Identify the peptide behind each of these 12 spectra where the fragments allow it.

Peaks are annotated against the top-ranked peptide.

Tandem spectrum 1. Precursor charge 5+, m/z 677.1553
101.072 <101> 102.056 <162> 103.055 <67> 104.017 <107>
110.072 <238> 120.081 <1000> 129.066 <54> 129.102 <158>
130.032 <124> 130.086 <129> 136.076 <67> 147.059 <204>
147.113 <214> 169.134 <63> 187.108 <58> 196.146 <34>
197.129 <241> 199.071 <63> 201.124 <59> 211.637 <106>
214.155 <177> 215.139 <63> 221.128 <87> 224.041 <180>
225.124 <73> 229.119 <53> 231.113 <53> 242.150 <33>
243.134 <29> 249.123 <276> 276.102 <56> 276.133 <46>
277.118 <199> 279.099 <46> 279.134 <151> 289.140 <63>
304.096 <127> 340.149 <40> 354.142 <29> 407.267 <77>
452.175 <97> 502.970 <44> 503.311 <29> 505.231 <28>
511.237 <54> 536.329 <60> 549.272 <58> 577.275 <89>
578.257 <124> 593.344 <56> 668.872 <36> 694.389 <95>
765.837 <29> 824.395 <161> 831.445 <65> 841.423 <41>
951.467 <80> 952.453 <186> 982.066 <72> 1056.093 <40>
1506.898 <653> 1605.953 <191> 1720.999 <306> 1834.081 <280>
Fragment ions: 147.113 (y1), 407.267 (y3), 593.344 (y4), 694.389 (y5), 831.445 (y6), 1506.898 (y12), 502.970 (y12^3), 1605.953 (y13), 1720.999 (y14), 1834.081 (y15), 982.066 (y16^2), 242.150 (b2), 841.423 (b7), 129.102 (y1-H2O), 130.086 (y1-NH3), 225.124 (b2-NH3), 577.275 (b5-H2O), 578.257 (b5-NH3), 289.140 (b5-H2O^2), 824.395 (b7-NH3), 951.467 (b8-H2O), 952.453 (b8-NH3), 765.837 (b12-H2O^2), 101.072 (a1), 214.155 (a2), 169.134 (int(VP-CO)), 197.129 (int(VP)), 201.124 (int(LS)), 215.139 (int(EL-CO)), 229.119 (int(LD)), 243.134 (int(EL)), 249.123 (int(EF-CO)), 276.102 (int(C[+71.0371]E-CO)), 276.133 (int(FQ)), 277.118 (int(EF)), 304.096 (int(C[+71.0371]E)), 354.142 (int(SEH)), 505.231 (int(FELD)), 102.056 (imm E), 110.072 (imm H), 120.081 (imm F)
Candidate: QLSEHVFQC[+71.0371]EFELDVPLRIPVHTWFIK, probable, 90%

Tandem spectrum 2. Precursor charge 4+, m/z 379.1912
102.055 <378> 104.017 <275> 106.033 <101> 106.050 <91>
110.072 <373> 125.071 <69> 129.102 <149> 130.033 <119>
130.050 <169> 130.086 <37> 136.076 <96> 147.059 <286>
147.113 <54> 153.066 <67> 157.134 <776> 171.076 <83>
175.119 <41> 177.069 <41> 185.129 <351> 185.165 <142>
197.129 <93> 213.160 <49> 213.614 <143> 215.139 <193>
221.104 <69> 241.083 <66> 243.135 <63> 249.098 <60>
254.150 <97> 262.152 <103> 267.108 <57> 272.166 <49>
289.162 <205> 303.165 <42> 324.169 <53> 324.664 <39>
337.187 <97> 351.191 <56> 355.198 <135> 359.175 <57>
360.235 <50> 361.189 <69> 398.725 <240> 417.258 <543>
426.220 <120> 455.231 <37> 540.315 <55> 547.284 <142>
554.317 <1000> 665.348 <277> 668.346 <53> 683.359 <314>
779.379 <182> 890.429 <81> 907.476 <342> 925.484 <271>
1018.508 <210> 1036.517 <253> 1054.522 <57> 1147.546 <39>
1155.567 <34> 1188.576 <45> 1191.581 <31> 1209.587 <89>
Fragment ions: 147.113 (y1), 360.235 (y3), 417.258 (y4), 554.317 (y5), 683.359 (y6), 398.725 (y7^2), 925.484 (y8), 1054.522 (y9), 1155.567 (y10), 185.129 (b2), 359.175 (b3), 129.102 (y1-H2O), 130.086 (y1-NH3), 665.348 (y6-H2O), 907.476 (y8-H2O), 1036.517 (y9-H2O), 157.134 (a2), 215.139 (int(EL-CO)), 243.135 (int(EL)), 249.098 (int(EH-H2O)), 267.108 (int(EH)), 102.055 (imm E), 110.072 (imm H)
Candidate: AIC[+71.0371]TEELEHGGRK, probable, 90%

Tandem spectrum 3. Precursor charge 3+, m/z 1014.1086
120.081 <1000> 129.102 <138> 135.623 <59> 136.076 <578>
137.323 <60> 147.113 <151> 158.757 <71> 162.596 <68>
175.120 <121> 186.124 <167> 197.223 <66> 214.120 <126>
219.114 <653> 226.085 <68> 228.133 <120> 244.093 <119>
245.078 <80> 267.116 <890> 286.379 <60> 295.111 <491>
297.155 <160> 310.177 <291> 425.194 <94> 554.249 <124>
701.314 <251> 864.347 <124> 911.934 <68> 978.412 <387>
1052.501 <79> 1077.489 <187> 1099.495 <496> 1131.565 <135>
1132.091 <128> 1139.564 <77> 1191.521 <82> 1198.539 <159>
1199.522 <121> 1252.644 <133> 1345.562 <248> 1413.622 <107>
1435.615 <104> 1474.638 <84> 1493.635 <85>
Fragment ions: 147.113 (y1), 310.177 (y2), 554.249 (y4), 701.314 (y5), 978.412 (y7), 1077.489 (y8), 1191.521 (y9), 1435.615 (y11), 295.111 (b2), 1345.562 (b11), 129.102 (y1-H2O), 1474.638 (b12-H2O), 267.116 (a2), 186.124 (int(NV-CO)), 214.120 (int(NV)), 219.114 (int(AF)), 244.093 (int(DQ)), 245.078 (int(DE)), 120.081 (imm F), 136.076 (imm Y)
Candidate: YMIDQGWHDQAFIDENVNYFEDYK, probable, 90%
Theoretical neutral mass: 3039.3021 Da

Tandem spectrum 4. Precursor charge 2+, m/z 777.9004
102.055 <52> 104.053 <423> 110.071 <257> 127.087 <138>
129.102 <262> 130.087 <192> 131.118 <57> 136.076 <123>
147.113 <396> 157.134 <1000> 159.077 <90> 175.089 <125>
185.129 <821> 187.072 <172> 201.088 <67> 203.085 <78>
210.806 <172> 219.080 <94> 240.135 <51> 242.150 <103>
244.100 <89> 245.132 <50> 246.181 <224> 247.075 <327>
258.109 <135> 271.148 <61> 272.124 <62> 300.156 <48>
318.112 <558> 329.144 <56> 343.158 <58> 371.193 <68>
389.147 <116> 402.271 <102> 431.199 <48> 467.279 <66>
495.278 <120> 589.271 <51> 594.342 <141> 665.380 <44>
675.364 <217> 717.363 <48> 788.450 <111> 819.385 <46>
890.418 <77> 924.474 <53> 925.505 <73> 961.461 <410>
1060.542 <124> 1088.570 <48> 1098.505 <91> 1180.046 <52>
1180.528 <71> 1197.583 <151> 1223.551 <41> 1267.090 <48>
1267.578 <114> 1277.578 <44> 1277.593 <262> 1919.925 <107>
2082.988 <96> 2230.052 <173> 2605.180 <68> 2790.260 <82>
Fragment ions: 589.271 (y5), 819.385 (y7), 890.418 (y8), 961.461 (y9), 1060.542 (y10), 1197.583 (y11), 245.132 (b2), 495.278 (b4), 594.342 (b5), 665.380 (b6), 467.279 (a4), 102.055 (imm E), 104.053 (imm M), 110.071 (imm H)
Candidate: MLLHVAAVMPEGMR, secure, 99%
Theoretical neutral mass: 1553.7880 Da

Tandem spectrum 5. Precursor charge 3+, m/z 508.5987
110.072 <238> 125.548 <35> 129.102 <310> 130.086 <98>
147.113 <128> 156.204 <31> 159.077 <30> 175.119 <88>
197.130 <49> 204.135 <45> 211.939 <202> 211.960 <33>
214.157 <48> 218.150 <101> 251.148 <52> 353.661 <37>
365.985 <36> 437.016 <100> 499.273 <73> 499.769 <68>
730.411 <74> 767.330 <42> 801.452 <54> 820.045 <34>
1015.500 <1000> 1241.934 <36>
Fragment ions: 147.113 (y1), 218.150 (y2), 730.411 (y7), 801.452 (y8), 129.102 (y1-H2O), 130.086 (y1-NH3), 353.661 (b6-NH3^2), 110.072 (imm H)
Candidate: KEAEQHAAQEALAK, probable, 90%
Theoretical neutral mass: 1522.7740 Da

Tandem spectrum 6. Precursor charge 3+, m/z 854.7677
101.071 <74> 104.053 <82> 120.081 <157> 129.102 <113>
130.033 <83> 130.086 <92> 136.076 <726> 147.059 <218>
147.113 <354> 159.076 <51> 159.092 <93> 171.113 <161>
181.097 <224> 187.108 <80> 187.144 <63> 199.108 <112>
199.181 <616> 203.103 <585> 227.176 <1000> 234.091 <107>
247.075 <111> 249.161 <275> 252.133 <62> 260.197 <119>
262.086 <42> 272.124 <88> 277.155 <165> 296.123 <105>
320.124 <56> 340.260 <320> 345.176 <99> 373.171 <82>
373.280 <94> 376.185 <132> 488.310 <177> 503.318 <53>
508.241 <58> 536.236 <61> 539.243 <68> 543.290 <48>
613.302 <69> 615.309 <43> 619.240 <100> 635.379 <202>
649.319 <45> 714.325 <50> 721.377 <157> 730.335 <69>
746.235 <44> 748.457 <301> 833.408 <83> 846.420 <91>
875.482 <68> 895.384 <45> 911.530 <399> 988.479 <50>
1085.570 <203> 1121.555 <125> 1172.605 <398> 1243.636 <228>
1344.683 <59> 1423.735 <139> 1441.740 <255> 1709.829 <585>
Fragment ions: 147.113 (y1), 260.197 (y2), 373.280 (y3), 187.144 (y3^2), 488.310 (y4), 635.379 (y5), 748.457 (y6), 911.530 (y7), 1085.570 (y8), 543.290 (y8^2), 1172.605 (y9), 1243.636 (y10), 1344.683 (y11), 1441.740 (y12), 721.377 (y12^2), 227.176 (b2), 340.260 (b3), 503.318 (b4), 875.482 (b8), 1121.555 (b10), 129.102 (y1-H2O), 130.086 (y1-NH3), 1423.735 (y12-H2O), 199.181 (a2), 159.076 (int(AS)), 171.113 (int(PT-CO)), 181.097 (int(PT-H2O)), 199.108 (int(PT)), 234.091 (int(SC[+71.0371]-CO)), 247.075 (int(MD)), 249.161 (int(LY-CO)), 262.086 (int(SC[+71.0371])), 272.124 (int(DGV)), 277.155 (int(LY)), 373.171 (int(TDGV)), 376.185 (int(LFD)), 104.053 (imm M), 120.081 (imm F), 136.076 (imm Y)
Candidate: LLLYTDGVMDPTASC[+71.0371]YLFDLLK, probable, 90%

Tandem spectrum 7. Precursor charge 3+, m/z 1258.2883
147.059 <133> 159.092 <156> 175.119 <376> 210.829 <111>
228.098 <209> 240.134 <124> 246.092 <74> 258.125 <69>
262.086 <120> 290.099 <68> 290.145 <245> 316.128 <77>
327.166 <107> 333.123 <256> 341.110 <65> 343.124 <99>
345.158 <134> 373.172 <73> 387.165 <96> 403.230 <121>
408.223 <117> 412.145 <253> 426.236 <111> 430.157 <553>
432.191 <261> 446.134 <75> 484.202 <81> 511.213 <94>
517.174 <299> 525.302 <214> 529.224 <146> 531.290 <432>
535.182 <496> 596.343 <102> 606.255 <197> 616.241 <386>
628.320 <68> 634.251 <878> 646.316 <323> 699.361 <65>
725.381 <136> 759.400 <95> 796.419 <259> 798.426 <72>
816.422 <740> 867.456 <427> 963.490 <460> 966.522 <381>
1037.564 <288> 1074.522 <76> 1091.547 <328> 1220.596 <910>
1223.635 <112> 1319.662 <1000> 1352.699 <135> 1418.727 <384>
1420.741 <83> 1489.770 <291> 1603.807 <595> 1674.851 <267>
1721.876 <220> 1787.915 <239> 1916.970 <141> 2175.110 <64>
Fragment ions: 175.119 (y1), 290.145 (y2), 403.230 (y3), 531.290 (y4), 646.316 (y5), 759.400 (y6), 816.422 (y7), 963.490 (y8), 1091.547 (y9), 1220.596 (y10), 1319.662 (y11), 1418.727 (y12), 1489.770 (y13), 1603.807 (y14), 1674.851 (y15), 1787.915 (y16), 1916.970 (y17), 290.099 (b3), 535.182 (b5), 634.251 (b6), 1074.522 (y9-NH3), 446.134 (b4-H2O), 517.174 (b5-H2O), 616.241 (b6-H2O), 606.255 (a6), 240.134 (int(PAA)), 246.092 (int(C[+71.0371]A)), 258.125 (int(AW)), 262.086 (int(SC[+71.0371])), 316.128 (int(WE)), 327.166 (int(PAAS)), 333.123 (int(SC[+71.0371]A)), 345.158 (int(C[+71.0371]AV)), 387.165 (int(AWE)), 426.236 (int(PAASV)), 432.191 (int(SC[+71.0371]AV)), 525.302 (int(PAASVV)), 159.092 (imm W)
Candidate: SDSC[+71.0371]AVPAASVVAEAAVAWEIANAVVEQFGLDQIDR, probable, 90%

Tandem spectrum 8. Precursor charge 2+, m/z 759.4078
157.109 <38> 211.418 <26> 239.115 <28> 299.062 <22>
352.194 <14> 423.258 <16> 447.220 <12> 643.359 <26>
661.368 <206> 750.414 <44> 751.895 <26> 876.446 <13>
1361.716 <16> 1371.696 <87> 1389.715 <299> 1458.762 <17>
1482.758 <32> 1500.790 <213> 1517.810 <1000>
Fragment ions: 1361.716 (y13), 876.446 (b8), 1371.696 (b13), 750.414 (prec-H2O^2), 1517.810 (prec)
Candidate: RPYAPGPHGPGQRK, uncertain, 60%

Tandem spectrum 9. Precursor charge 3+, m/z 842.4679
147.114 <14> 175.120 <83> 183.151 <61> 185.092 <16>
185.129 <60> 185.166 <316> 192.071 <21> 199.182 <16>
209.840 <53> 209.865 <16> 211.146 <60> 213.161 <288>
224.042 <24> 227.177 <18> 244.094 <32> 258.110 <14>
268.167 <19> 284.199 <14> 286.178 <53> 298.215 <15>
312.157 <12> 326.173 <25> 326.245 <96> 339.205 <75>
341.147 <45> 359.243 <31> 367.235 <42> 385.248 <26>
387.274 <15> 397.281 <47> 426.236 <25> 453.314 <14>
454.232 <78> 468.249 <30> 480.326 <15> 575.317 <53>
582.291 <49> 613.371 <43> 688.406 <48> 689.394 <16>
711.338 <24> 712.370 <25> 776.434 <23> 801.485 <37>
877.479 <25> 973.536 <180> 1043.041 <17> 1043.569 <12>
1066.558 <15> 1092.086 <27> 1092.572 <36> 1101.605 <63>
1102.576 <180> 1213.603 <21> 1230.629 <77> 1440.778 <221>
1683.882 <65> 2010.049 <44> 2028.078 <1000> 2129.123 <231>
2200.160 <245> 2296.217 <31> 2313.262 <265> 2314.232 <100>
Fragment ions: 175.120 (y1), 387.274 (y3), 613.371 (y5), 776.434 (y6), 877.479 (y7), 1092.572 (y9), 2028.078 (y18), 2129.123 (y19), 2200.160 (y20), 2313.262 (y21), 213.161 (b2), 326.245 (b3), 397.281 (b4), 2296.217 (y21-NH3), 480.326 (b5-H2O), 185.166 (a2), 185.092 (int(PS)), 185.129 (int(LA)), 199.182 (int(IL-CO)), 227.177 (int(IL)), 268.167 (int(LAT-H2O)), 286.178 (int(LAT)), 298.215 (int(ILA)), 326.173 (int(PEV))
Candidate: VILATPSGARPAWLSQTYPEVLR, secure, 99%
Theoretical neutral mass: 2524.3802 Da

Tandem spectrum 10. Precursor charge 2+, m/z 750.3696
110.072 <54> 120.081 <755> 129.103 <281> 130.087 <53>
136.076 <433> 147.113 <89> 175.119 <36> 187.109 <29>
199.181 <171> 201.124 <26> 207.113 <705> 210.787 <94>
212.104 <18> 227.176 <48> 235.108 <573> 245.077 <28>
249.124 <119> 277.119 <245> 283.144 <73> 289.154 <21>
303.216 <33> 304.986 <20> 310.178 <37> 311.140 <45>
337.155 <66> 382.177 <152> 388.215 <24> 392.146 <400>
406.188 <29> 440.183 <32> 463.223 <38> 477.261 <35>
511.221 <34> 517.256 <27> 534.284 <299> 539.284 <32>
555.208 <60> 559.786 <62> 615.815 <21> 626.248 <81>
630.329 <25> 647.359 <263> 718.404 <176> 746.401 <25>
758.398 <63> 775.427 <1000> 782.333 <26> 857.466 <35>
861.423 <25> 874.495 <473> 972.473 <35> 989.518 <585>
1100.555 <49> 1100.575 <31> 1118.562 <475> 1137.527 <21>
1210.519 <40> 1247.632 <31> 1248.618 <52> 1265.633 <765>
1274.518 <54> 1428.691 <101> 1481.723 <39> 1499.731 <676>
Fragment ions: 147.113 (y1), 303.216 (y2), 477.261 (y3), 534.284 (y4), 718.404 (y6), 775.427 (y7), 388.215 (y7^2), 874.495 (y8), 989.518 (y9), 1118.562 (y10), 559.786 (y10^2), 1265.633 (y11), 1428.691 (y12), 235.108 (b2), 382.177 (b3), 511.221 (b4), 626.248 (b5), 782.333 (b7), 129.103 (y1-H2O), 130.087 (y1-NH3), 517.256 (y4-NH3), 758.398 (y7-NH3), 857.466 (y8-NH3), 1100.555 (y10-H2O), 1247.632 (y11-H2O), 1248.618 (y11-NH3), 207.113 (a2), 1499.731 (prec), 245.077 (int(ED)), 249.124 (int(FE-CO)), 277.119 (int(FE)), 283.144 (int(YF-CO)), 311.140 (int(YF)), 392.146 (int(FED)), 440.183 (int(YFE)), 555.208 (int(YFED)), 120.081 (imm F), 136.076 (imm Y)
Candidate: AYFEDVGALGC[+71.0371]RK, probable, 90%

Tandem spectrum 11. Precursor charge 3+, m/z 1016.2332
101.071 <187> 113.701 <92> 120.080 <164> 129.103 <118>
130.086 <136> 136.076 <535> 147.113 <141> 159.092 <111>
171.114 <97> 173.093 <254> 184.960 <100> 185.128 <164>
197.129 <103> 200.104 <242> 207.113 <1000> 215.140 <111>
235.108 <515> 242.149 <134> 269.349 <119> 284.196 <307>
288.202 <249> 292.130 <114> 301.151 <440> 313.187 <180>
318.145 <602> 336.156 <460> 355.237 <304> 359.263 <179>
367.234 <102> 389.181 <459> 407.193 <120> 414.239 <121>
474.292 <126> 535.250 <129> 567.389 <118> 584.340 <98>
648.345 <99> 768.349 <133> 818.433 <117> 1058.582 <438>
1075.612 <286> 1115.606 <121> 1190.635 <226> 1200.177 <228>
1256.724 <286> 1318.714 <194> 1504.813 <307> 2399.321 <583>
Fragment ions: 147.113 (y1), 359.263 (y3), 474.292 (y4), 1190.635 (y11), 1318.714 (y12), 1504.813 (y14), 1058.582 (y21^2), 2399.321 (y24), 1200.177 (y24^2), 1256.724 (y25^2), 235.108 (b2), 336.156 (b3), 407.193 (b4), 535.250 (b5), 648.345 (b6), 818.433 (b8), 129.103 (y1-H2O), 130.086 (y1-NH3), 318.145 (b3-H2O), 389.181 (b4-H2O), 207.113 (a2), 171.114 (int(AV)), 173.093 (int(TA)), 185.128 (int(IA)), 200.104 (int(AQ)), 242.149 (int(QI)), 284.196 (int(IAV)), 301.151 (int(TAQ)), 313.187 (int(AQI)), 355.237 (int(AVLA)), 101.071 (imm Q), 120.080 (imm F), 136.076 (imm Y)
Candidate: AYTAQIAVLAVLASVAADKNGIDIGFDLVK, probable, 90%
Theoretical neutral mass: 3045.6750 Da

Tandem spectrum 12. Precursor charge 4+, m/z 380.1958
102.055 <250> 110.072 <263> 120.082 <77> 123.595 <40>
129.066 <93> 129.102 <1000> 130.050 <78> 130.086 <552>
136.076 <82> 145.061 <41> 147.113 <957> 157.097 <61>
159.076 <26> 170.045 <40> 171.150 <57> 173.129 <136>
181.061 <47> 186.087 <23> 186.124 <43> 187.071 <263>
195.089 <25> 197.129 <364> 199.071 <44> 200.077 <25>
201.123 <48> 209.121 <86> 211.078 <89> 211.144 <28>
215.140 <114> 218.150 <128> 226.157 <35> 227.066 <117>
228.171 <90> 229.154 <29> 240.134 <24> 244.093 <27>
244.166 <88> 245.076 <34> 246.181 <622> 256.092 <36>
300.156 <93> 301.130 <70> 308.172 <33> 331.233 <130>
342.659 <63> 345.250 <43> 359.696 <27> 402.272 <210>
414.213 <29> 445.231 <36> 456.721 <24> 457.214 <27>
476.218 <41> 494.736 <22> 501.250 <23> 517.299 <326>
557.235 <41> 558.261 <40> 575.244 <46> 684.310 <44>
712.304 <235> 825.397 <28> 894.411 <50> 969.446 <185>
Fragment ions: 147.113 (y1), 246.181 (y2), 123.595 (y2^2), 345.250 (y3), 173.129 (y3^2), 402.272 (y4), 245.076 (b2), 129.102 (y1-H2O), 130.086 (y1-NH3), 228.171 (y2-H2O), 229.154 (y2-NH3), 227.066 (b2-H2O), 575.244 (b5-H2O), 712.304 (b6-H2O), 825.397 (b7-H2O), 969.446 (b9-H2O), 102.055 (a1), 145.061 (int(SG)), 157.097 (int(GV)), 159.076 (int(GE-CO)), 186.124 (int(GK)), 187.071 (int(GE)), 201.123 (int(LS)), 244.093 (int(GEG)), 301.130 (int(YH)), 414.213 (int(YHL)), 501.250 (int(YHLS)), 110.072 (imm H), 136.076 (imm Y)
Candidate: EDGKYHLSGEGVVK, probable, 90%
Theoretical neutral mass: 1516.7522 Da

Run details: Sample organism: Bacillus subtilis subsp. subtilis str. 168. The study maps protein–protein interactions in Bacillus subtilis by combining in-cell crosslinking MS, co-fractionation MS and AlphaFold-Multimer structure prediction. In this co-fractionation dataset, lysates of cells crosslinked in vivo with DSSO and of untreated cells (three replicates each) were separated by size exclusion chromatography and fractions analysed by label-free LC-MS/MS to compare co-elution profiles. The enzyme used for digestion was trypsin. Acquisition instrument: Q Exactive.